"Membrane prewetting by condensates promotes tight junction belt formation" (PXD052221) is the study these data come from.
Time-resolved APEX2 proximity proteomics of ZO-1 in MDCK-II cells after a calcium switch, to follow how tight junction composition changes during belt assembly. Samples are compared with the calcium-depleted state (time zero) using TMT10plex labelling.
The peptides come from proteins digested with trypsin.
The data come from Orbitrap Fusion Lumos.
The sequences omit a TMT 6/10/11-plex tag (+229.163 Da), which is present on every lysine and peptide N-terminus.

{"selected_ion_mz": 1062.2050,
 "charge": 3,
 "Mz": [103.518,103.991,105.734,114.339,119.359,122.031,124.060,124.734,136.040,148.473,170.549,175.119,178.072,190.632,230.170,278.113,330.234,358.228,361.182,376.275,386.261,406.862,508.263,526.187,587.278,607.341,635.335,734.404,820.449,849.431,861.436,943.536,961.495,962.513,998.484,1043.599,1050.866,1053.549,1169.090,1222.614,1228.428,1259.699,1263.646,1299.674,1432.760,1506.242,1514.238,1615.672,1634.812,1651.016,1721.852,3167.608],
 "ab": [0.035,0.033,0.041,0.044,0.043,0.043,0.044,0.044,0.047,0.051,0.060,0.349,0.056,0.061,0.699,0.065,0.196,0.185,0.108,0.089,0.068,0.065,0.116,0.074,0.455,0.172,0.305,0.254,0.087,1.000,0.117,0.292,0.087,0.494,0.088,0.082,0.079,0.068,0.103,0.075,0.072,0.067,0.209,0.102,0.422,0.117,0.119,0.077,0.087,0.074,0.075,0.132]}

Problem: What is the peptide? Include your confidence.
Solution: QNYVDLVSDLSSSDSSSQVKPEADR
Probability: 0.99
Next best: none in contention

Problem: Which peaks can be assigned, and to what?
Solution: 175.119 y1 | 230.170 cleaved tag | 278.113 NY internal | 330.234 a1 | 358.228 b1 | 361.182 y3 | 587.278 y5 | 607.341 a3 | 635.335 b3 | 734.404 b4 | 849.431 b5 | 861.436 y14(2+) | 961.495 y16(2+) | 962.513 b6 | 1043.599 y7 | 1263.646 b9 | 1299.674 b20(2+) | 1432.760 y11 | 1634.812 y13 | 1721.852 y14

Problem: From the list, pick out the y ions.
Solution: y1, y3, y5, y7, y11, y13, y14 and y16.